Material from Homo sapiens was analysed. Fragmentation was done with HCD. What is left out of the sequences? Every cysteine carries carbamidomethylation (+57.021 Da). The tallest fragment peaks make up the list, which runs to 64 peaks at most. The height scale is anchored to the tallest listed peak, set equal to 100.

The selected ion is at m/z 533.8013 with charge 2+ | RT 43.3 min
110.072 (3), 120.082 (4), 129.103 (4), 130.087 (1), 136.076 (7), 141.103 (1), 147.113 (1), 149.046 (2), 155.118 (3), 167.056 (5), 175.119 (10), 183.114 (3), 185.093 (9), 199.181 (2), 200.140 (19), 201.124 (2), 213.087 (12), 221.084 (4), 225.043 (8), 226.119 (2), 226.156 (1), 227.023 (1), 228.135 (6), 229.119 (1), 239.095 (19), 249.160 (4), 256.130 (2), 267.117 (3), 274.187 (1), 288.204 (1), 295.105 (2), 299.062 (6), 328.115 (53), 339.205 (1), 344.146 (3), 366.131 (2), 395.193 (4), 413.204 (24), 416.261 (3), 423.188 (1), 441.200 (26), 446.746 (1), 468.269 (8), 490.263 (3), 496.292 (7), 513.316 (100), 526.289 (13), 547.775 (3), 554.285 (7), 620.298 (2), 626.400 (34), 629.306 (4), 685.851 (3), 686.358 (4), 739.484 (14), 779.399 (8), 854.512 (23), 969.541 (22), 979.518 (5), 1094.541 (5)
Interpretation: PDDILPGALR (prob. 99%)
Share of listed intensity explained: 70%; Bonds covered: 8 of 9; From protein: Ethanolamine kinase 2 (ETNK2, Q9NVF9); Protein positions: 60-69; Taxon: Homo sapiens; Neutral mass: 1065.588 Da; Order taken from the database: G7-A8
Annotated peaks: 175.119 (y1) | 288.204 (y2) | 416.261 (y4) | 513.316 (y5) | 626.400 (y6) | 739.484 (y7) | 854.512 (y8) | 969.541 (y9) | 213.087 (b2) | 328.115 (b3) | 441.200 (b4) | 554.285 (b5) | 779.399 (b8) | 496.292 (y5-17) | 423.188 (b4-18) | 185.093 (a2) | 413.204 (a4) | 526.289 (a5) | 201.124 (int(DI-28)) | 226.119 (int(PGA)) | 229.119 (int(DI)) | 339.205 (int(LPGA)) | 344.146 (int(DDI))